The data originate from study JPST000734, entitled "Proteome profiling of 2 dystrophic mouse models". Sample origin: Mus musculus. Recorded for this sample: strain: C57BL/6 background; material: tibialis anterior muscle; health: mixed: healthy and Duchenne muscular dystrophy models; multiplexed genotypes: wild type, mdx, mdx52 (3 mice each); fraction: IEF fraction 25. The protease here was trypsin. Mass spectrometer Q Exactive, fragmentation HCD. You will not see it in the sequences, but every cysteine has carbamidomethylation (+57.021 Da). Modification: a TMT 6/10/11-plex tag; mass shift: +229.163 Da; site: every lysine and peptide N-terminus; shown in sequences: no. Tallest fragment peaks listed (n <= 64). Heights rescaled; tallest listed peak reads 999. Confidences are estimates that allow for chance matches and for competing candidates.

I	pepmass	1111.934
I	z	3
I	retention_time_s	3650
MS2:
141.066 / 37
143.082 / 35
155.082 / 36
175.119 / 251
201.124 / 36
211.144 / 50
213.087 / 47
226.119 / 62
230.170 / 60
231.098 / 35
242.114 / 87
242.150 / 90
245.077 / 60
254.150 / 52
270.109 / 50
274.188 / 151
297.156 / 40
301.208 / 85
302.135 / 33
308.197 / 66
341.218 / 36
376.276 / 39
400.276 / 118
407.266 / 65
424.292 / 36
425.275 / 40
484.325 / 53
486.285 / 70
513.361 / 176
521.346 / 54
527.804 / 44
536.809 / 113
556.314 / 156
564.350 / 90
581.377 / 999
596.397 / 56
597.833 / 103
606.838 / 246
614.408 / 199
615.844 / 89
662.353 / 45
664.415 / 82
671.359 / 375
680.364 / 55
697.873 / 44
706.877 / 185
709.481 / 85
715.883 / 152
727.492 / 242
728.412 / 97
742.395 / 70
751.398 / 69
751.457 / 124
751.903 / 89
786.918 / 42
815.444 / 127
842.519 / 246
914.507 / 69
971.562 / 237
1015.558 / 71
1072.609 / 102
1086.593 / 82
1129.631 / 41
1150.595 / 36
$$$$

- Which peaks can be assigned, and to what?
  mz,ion
175.119,y1
274.188,y2
484.325,y4
581.377,y5
728.412,y6
815.444,y7
1150.595,y10
301.208,b1
400.276,b2
513.361,b3
614.408,b4
727.492,b5
842.519,b6
971.562,b7
1072.609,b8
1129.631,b9
564.350,y5-NH3
664.415,y6-CH4SO
914.507,y8-CH4SO
1015.558,y9-CH4SO
1086.593,y10-CH4SO
680.364,y12-H2O²⁺
596.397,b4-H2O
709.481,b5-H2O
143.082,internal-AA
201.124,internal-TV
211.144,internal-PI
213.087,internal-ET-H2O
231.098,internal-ET
242.150,internal-LQ
245.077,internal-DE
302.135,internal-TEA
308.197,internal-PPI
341.218,internal-VLQ
407.266,internal-PPIV
230.170,whole tag

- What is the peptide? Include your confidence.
  AVLTIDETGTEAAAATVLQVATYSM[Oxidation]PPIVR
Confidence in the match: confident

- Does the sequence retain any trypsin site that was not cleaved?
  No site was missed.

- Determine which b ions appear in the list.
  b1, b2, b3, b4, b5, b6, b7, b8 and b9.

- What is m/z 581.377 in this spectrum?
  What appears at m/z 581.377 is y5, namely the last 5 residues (PPIVR), charge 1+.